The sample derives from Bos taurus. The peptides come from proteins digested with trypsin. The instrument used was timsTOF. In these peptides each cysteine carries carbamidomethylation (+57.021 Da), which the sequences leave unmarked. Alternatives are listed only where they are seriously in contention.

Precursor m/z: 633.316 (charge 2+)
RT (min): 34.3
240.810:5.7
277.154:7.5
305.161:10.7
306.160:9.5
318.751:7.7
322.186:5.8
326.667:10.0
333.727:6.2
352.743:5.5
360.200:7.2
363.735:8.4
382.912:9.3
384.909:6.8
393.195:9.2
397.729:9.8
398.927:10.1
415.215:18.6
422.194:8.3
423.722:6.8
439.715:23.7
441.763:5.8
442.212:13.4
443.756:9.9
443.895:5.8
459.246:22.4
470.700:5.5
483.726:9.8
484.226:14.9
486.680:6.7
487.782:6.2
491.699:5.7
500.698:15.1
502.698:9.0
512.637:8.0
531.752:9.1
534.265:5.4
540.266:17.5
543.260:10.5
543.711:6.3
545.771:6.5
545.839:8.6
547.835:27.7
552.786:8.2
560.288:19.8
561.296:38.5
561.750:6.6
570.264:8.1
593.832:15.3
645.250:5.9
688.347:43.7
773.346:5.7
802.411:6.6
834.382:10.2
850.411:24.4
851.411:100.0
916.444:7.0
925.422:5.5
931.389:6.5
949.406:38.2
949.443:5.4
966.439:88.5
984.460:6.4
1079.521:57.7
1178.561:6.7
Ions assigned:
m/z 305.16: y2-NH3
m/z 322.19: y2
m/z 415.22: b4
m/z 442.21: y3-NH3
m/z 459.25: y3
m/z 483.73: y7^2
m/z 531.75: y8-NH3^2
m/z 540.27: y8^2
m/z 543.26: y4-NH3
m/z 560.29: y4
m/z 688.35: y5
m/z 834.38: y6-NH3
m/z 851.41: y6
m/z 949.41: y7-NH3
m/z 966.44: y7
m/z 1079.52: y8
Sequence: SVIDYQTHFR
Certainty: very strong, 99%
Lower-ranked matches: none in contention
Mods: none; Calculated monoisotopic mass: 1264.6200 Da; Backbone bonds with an ion: 7 of 9; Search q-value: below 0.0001; Protein: Transmembrane p24 trafficking protein 7 (TMED7, A0AAA9T3B1); Taxon: Bos taurus; Neutral mass: 1264.617 Da; Order not shown by the fragments: S1-V2, F9-R10